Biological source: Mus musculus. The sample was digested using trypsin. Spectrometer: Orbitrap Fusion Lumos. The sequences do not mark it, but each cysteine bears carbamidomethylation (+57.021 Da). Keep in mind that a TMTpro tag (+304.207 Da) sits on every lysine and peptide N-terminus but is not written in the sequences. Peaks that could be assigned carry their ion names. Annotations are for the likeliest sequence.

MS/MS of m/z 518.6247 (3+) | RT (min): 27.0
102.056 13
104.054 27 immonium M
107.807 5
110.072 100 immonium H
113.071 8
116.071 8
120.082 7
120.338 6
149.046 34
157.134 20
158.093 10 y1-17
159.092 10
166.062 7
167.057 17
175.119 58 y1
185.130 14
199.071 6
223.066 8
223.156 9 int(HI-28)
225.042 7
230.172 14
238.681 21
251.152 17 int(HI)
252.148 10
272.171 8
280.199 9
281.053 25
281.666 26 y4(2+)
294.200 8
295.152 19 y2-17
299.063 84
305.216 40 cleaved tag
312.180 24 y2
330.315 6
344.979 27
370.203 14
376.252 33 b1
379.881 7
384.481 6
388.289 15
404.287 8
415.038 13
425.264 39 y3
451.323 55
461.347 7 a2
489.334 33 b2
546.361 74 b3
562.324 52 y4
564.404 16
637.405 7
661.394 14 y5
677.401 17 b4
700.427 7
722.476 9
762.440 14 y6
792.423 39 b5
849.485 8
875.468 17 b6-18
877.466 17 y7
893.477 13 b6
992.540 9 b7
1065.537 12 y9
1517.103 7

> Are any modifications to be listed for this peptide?
Nope.

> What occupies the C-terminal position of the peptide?
Arginine (R).

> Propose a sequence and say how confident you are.
#1 ALGMDTVHIHR (confidence 0.99)

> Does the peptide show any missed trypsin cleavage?
None were missed.

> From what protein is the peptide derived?
5-oxoprolinase (Oplah, Q8K010), residues 502 to 512.